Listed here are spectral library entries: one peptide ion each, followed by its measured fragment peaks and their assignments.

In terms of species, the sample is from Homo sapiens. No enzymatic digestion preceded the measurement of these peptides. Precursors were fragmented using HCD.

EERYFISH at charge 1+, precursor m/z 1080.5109
[110.071,3] [immonium H]
[120.053,6]
[120.065,3]
[138.055,6]
[146.555,7]
[156.077,8] [y1]
[168.065,3]
[178.262,5]
[204.087,3]
[225.098,4] [y2-H2O]
[241.081,3]
[243.109,10] [y2]
[356.193,5] [y3]
[380.156,8]
[398.166,9]
[415.192,9] [b3]
[503.260,3] [y4]
[515.225,4]
[543.220,6]
[561.230,8] [b4-NH3]
[666.327,2] [y5]
[680.302,2]
[685.367,4]
[697.331,2] [a5]
[708.302,6] [b5-NH3]
[725.326,5] [b5]
[805.392,3] [y6-NH3]
[810.416,9] [a6]
[814.408,8]
[821.381,3] [b6-NH3]
[822.429,9] [y6]
[838.412,9] [b6]
[897.444,3] [a7]
[907.432,3] [b7-H2O]
[925.438,13] [b7]
[943.452,100]
[951.468,11] [y7]
[1045.476,5]
[1062.499,19] [p-H2O]
[1063.486,9] [p-NH3]
Assignment confidence: very strong

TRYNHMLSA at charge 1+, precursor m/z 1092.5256
[110.071,11] [immonium H]
[121.388,29]
[121.399,11]
[241.131,22]
[252.109,9] [internal NH]
[258.156,11] [b2]
[269.107,14] [internal HM]
[415.171,11] [internal YNH]
[438.246,13]
[518.238,11] [b4-NH3]
[535.263,14] [b4]
[546.214,9] [internal YNHM]
[558.271,17] [y5]
[627.300,47]
[644.323,10] [a5]
[655.295,54] [b5-NH3]
[672.318,18] [b5]
[710.340,13]
[758.341,17]
[769.308,9]
[775.360,11]
[786.335,65] [b6-NH3]
[803.362,11] [b6]
[835.375,9] [y7]
[871.428,9]
[888.448,14] [a7]
[899.422,37] [b7-NH3]
[916.444,12] [b7]
[977.466,10]
[986.458,12] [b8-NH3]
[991.477,10] [y8]
[1003.479,11] [b8]
[1004.450,12]
[1021.488,100]
[1031.478,9]
[1048.499,86]
[1057.486,10]
[1062.516,9]
[1074.517,33] [p-H2O]
[1075.500,87] [p-NH3]
Assignment confidence: strong